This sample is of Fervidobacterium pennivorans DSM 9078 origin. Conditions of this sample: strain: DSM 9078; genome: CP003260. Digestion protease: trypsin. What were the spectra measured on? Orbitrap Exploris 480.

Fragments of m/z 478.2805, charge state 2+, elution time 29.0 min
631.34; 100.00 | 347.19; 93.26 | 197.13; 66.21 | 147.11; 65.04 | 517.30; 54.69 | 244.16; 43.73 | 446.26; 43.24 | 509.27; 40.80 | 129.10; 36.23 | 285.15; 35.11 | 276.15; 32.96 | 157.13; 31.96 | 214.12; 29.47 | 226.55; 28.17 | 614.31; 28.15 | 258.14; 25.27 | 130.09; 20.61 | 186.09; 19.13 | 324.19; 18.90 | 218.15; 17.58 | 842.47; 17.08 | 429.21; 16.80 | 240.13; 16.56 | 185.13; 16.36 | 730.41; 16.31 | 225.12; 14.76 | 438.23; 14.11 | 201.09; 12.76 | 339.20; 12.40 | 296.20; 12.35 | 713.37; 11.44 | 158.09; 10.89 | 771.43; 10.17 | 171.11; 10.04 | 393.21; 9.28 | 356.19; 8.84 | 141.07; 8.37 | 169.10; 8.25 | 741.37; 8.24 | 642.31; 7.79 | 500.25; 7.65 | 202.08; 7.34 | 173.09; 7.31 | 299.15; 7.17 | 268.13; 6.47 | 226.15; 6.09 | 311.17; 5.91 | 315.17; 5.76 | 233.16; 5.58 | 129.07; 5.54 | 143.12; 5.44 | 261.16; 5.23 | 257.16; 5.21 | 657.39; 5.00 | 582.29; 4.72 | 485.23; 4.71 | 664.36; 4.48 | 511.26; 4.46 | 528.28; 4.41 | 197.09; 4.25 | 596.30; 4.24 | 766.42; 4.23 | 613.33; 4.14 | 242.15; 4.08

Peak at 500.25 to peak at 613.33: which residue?
The spacing of 113.08 matches leucine or isoleucine (L/I), whose residue mass is 113.08.

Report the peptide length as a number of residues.
It has 9 residues.

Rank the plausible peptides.
IANSNLVPK (99%)

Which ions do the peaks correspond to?
129.10 -> y1-H2O+; 130.09 -> y1-NH3+; 147.11 -> y1+; 157.13 -> a2+; 185.13 -> b2+; 226.15 -> y2-H2O+; 244.16 -> y2+; 500.25 -> b5+; 596.30 -> b6-NH3+; 613.33 -> b6+; 657.39 -> y6+; 771.43 -> y7+; 842.47 -> y8+

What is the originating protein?
Urocanate hydratase (hutU, H9UEG2), residues 96 to 104.

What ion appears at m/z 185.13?
The identity of the m/z 185.13 peak is b2+: the first 2 residues (IA), charge 1+.

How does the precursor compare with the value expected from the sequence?
Calc. m/z 478.2822, error -3.5 ppm.